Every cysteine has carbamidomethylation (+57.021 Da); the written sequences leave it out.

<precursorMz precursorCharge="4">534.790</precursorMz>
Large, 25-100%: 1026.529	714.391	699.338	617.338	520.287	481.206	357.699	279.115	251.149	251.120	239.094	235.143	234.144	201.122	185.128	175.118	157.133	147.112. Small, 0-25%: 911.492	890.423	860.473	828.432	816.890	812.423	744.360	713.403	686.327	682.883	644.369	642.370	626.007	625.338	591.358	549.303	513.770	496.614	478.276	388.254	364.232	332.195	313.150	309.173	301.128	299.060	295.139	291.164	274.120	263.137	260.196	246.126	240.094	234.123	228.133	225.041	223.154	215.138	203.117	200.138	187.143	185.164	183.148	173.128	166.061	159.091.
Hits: {"VYHQLMGHRPQLESLLSK": "60%"}
Neutral mass: 2135.131 Da
Fragment annotation: y1+ at 147.112; y2+ at 234.144; a2+ at 235.143; b2+ at 263.137; y16+++ at 625.338; y12++ at 682.883
Probably co-isolated: AIFMIPTNPPPTFR, charge 3, m/z 534.62; its peaks: y1+ at 175.118; b2+ at 185.128; b3+ at 332.195; y4+ at 520.287; y5+ at 617.338; y6+ at 714.391; y7+ at 828.432; y9+ at 1026.529

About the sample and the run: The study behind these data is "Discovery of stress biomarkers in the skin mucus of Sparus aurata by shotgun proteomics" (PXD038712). The specimen is from Sparus aurata. Peptides were produced with trypsin as the protease. The experiment used Q Exactive as its mass spectrometer.